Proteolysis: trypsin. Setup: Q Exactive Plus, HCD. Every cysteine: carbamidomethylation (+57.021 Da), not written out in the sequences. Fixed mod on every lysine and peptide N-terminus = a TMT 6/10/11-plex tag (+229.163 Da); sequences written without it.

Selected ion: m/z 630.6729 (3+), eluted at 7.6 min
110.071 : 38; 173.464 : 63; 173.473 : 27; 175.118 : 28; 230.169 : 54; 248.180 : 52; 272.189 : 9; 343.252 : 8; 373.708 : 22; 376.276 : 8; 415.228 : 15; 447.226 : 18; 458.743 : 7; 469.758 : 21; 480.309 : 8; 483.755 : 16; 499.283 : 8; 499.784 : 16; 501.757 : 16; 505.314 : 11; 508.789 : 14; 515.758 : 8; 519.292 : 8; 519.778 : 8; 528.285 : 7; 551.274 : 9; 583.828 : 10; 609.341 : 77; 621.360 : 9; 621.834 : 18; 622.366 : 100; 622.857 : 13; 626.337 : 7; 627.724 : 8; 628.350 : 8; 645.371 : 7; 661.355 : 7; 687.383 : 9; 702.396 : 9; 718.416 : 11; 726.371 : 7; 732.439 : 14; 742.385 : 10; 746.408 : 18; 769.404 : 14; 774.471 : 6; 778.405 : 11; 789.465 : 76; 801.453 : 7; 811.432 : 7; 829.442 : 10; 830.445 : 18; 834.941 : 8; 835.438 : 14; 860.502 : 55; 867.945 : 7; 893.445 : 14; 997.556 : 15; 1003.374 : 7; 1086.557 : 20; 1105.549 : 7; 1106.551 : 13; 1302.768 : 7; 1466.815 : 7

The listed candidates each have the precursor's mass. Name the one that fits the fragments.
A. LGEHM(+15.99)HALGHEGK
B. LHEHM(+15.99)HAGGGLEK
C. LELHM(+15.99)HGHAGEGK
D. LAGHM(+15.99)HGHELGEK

B.

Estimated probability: 0.99
Interpreted peaks:
110.071,imm(H)
230.169,tag ion
343.252,b1
373.708,b4^2
376.276,y1
447.226,b5^2
480.309,b2
499.283,y8^2
505.314,y2
515.758,b6^2
551.274,b7^2
609.341,precursor-CH4SO^3
718.416,a4
732.439,y5
746.408,b4
789.465,y6
829.442,b5-CH4SO
860.502,y7
893.445,b5
997.556,y8